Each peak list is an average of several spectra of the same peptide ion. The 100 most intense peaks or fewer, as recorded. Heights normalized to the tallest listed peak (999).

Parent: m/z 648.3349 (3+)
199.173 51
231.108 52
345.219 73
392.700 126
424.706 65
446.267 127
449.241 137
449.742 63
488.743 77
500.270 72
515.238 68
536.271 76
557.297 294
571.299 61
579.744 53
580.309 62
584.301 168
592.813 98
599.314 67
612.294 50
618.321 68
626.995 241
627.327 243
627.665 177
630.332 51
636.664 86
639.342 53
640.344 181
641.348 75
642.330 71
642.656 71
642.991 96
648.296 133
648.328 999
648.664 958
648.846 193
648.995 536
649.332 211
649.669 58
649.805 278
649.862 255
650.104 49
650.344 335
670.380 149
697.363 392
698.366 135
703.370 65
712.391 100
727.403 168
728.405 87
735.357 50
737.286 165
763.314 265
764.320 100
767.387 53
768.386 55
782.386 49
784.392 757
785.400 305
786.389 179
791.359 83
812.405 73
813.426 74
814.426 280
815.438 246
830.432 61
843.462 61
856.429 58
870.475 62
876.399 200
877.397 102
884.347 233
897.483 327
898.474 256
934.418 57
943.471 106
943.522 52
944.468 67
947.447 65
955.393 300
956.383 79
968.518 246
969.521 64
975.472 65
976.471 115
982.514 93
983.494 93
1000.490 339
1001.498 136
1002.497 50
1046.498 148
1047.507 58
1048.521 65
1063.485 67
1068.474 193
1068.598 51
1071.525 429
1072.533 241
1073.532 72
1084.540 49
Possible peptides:
* M[Oxidation]GLSDKDIVALSGGHTLVN | 99%
Modified residues: oxidation on M1; Molecular formula: C82H139N23O29S; Explained intensity: 57%; Cleavages seen: 13 of 18; Residues the ladder does not order: G2-L3, S4-D5, K6-D7, G14-H15, V18-N19
Interpreted peaks:
  345.219 y_3
  392.700 y_8++
  446.267 y_4
  449.241 y_9++
  449.742 y_9++ iso1
  515.238 b_10-NH3++
  571.299 b_11-H2O++
  580.309 b_11++
  584.301 b_6-CH4SO
  599.314 y_18+++
  626.995 precursor-CH4SO+++
  627.327 precursor-CH4SO+++ iso1
  627.665 precursor-CH4SO+++ iso2
  639.342 y_13-H2O++
  640.344 y_6
  641.348 y_6 iso1
  642.330 precursor-H2O+++
  642.656 precursor-NH3+++
  642.991 precursor-NH3+++ iso1
  648.328 precursor+++
  648.664 precursor+++ iso1
  648.995 precursor+++ iso2
  649.332 precursor+++ iso3
  697.363 y_7
  698.366 y_7 iso1
  703.370 y_14-H2O++
  712.391 y_14++
  763.314 b_7
  764.320 b_7 iso1
  767.387 y_8-NH3
  784.392 y_8
  785.400 y_8 iso1
  791.359 b_16-NH3++
  812.405 b_8-CH4SO
  813.426 y_16++
  856.429 b_17++
  876.399 b_8
  877.397 b_8 iso1
  897.483 y_9
  898.474 y_18++
  968.518 y_10
  969.521 y_10 iso1
  975.472 b_9
  982.514 b_10-CH4SO
  1046.498 b_10
  1047.507 b_10 iso1
  1048.521 b_10 iso2

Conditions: The sample under study is from Zea mays. The fragmentation method was CID.